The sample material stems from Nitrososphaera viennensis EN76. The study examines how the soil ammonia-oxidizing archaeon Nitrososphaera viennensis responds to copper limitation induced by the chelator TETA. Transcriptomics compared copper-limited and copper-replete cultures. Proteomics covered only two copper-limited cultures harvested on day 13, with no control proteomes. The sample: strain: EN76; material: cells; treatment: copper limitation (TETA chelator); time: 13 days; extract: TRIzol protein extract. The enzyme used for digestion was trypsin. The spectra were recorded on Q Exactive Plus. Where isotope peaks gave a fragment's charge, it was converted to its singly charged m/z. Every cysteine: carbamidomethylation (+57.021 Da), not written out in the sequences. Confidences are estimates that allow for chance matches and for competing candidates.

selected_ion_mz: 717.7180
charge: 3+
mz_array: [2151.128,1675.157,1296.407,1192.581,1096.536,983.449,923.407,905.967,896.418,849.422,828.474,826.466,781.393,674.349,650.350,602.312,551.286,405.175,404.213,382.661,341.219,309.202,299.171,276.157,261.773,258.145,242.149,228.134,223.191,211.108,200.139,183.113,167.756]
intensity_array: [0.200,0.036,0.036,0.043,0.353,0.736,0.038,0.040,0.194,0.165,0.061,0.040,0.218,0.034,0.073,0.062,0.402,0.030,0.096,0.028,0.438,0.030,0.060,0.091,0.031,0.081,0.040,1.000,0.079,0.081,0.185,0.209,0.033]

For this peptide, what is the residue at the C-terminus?
It is lysine (K).

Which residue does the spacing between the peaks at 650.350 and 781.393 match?
Gap of 131.043 observed, consistent with residue mass 131.040 for methionine (M).

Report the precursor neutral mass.
Applying (m/z − 1.00728) × 3 yields 2150.132 Da.

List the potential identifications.
#1 LNLLKDETKLSDMVFGAEK: almost certain

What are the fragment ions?
a2+ at 200.139; b2-NH3+ at 211.108; b2+ at 228.134; y2-H2O+ at 258.145; y2+ at 276.157; b3+ at 341.219; y4+ at 404.213; int. FGAE at 405.175; y5+ at 551.286; y6+ at 650.350; y7+ at 781.393; b7+ at 826.466; y15++ at 849.422; y8+ at 896.418; y16++ at 905.967; y9+ at 983.449; y10+ at 1096.536; precursor+ at 2151.128

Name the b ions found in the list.
b2, b3 and b7.